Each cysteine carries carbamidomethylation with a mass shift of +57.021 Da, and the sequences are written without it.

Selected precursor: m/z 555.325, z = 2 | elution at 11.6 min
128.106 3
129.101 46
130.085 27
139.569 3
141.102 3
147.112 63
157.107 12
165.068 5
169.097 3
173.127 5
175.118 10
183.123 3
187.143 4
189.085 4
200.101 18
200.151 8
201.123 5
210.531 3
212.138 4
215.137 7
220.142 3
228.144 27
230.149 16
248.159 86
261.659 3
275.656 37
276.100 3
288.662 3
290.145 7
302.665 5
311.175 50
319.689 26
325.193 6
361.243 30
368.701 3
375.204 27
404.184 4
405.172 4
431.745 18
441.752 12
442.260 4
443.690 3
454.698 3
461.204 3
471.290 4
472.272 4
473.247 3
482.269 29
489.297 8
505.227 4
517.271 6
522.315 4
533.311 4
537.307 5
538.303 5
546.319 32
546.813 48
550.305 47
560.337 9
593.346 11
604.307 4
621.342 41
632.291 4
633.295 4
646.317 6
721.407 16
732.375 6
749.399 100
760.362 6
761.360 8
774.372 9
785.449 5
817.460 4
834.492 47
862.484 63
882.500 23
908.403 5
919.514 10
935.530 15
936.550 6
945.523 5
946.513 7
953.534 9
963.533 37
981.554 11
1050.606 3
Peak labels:
b7 749.40
y2 248.16
y1 147.11
b8 862.48
b6^2+ 311.18
parent-NH3^2+ 546.81
b5 550.31
a8 834.49
y1-H2O 129.10
b6 621.34
b9 963.53
b5^2+ 275.66
parent-H2O^2+ 546.32
y3 361.24
b9^2+ 482.27
b2 228.14
b7^2+ 375.20
y1-NH3 130.09
y8 882.50
b8^2+ 431.75
int QA 200.10
y2-H2O 230.15
a7 721.41
y9-H2O 935.53
y8^2+ 441.75
a6 593.35
y9 953.53
y5 560.34
a2 200.15
y4 489.30
int LT 215.14
b9-NH3 946.51
b3 325.19
b7-NH3 732.38
y7 785.45
b6-NH3^2+ 302.67
b9-H2O 945.52
y4-NH3 472.27
int LT-CO 187.14
y4-H2O 471.29
int AP-CO 141.10
int AP 169.10
Peptide candidates:
1. RAPPQAQLTK | almost certain, 99%
Mods: none | Elemental formula: C48H84N16O14 | Calculated mass: 1108.6353 Da | Intensity explained: 82% | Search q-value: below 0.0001 | Protein match: Cullin-1 (cul-1, Q17389) | Protein's organism: Caenorhabditis elegans

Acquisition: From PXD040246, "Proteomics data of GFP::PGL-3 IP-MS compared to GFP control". Species sampled: Caenorhabditis elegans. Sample details: material: embryos; treatment: heat stress (26 °C); extract: GFP-Trap immunoprecipitation. Proteins were subjected to digestion with trypsin. The peptide ions were fragmented by HCD; the mass spectrometer was Orbitrap Exploris 480.